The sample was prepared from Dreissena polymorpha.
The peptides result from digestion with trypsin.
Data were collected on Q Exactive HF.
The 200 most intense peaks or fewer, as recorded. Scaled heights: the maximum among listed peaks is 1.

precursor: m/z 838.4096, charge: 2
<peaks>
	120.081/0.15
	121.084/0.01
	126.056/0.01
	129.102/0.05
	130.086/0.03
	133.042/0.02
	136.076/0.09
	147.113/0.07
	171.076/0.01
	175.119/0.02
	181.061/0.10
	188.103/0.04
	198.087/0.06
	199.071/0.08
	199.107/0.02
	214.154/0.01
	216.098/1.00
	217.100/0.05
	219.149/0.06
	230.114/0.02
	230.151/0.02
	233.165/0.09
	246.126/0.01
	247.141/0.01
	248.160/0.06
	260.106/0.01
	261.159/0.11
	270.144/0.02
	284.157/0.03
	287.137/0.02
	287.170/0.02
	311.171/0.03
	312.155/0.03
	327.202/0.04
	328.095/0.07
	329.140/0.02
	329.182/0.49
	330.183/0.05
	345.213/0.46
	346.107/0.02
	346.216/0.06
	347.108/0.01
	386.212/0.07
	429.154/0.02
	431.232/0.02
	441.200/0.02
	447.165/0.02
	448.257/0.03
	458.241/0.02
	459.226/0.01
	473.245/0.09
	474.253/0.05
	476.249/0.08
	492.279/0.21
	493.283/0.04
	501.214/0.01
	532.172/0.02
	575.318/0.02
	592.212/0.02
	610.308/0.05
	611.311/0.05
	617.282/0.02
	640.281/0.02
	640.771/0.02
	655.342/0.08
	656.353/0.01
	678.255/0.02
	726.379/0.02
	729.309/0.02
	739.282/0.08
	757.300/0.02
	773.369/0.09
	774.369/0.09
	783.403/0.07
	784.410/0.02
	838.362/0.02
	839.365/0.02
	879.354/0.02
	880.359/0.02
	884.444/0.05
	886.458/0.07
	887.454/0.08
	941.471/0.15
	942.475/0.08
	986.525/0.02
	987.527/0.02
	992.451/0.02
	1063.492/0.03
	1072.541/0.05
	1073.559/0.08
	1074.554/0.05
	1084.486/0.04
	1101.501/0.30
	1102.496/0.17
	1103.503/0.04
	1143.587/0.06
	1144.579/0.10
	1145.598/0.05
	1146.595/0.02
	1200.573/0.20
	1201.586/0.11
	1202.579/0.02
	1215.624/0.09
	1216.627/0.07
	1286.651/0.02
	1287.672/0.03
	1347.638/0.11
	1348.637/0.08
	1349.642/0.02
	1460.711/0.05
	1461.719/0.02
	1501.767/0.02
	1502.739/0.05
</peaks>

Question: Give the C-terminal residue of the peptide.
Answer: K, lysine.

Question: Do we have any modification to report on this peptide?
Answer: Yes, record carbamidomethylation on C6.

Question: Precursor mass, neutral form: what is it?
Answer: 1674.805 Da, i.e. (m/z − 1.00728) × 2.

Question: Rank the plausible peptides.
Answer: {"SQLFVC[Carbamidomethyl]GTGAYFPTK": "99%"}

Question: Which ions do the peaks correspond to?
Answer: {"216.098": "b2", "329.182": "b3", "345.213": "y3", "1101.501": "y10", "492.279": "y4", "1200.573": "y11", "1102.496": "y10 isotope", "941.471": "y9", "120.081": "Imm-F", "1201.586": "y11 isotope", "1347.638": "y12", "261.159": "internal LF", "136.076": "Imm-Y", "233.165": "internal LF-CO", "199.071": "b2-NH3", "942.475": "y9 isotope", "655.342": "y5", "1348.637": "y12 isotope", "476.249": "b4", "147.113": "y1", "783.403": "y7", "219.149": "internal FV-CO", "198.087": "b2-H2O", "346.216": "y3 isotope", "248.160": "y2", "129.102": "y1-H2O", "330.183": "b3 isotope", "217.100": "b2 isotope", "884.444": "y8", "1460.711": "y13", "327.202": "y3-H2O", "1103.503": "y10 2nd isotope", "493.283": "y4 isotope", "188.103": "a2", "448.257": "a4", "311.171": "b3-H2O", "130.086": "y1-NH3", "312.155": "b3-NH3", "230.151": "y2-H2O", "575.318": "b5", "133.042": "Imm-C(cam)", "1202.579": "y11 2nd isotope", "784.410": "y7 isotope", "199.107": "internal PT", "287.137": "internal GTGA", "726.379": "y6", "1349.642": "y12 2nd isotope", "1461.719": "y13 isotope", "458.241": "b4-H2O", "230.114": "internal TGA", "459.226": "b4-NH3", "247.141": "internal FV", "260.106": "internal VC[Carbamidomethyl]", "121.084": "Imm-F isotope"}

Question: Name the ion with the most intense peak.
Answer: The peak at m/z 216.098 belongs to b2, i.e. the first 2 residues (SQ), charge 1+.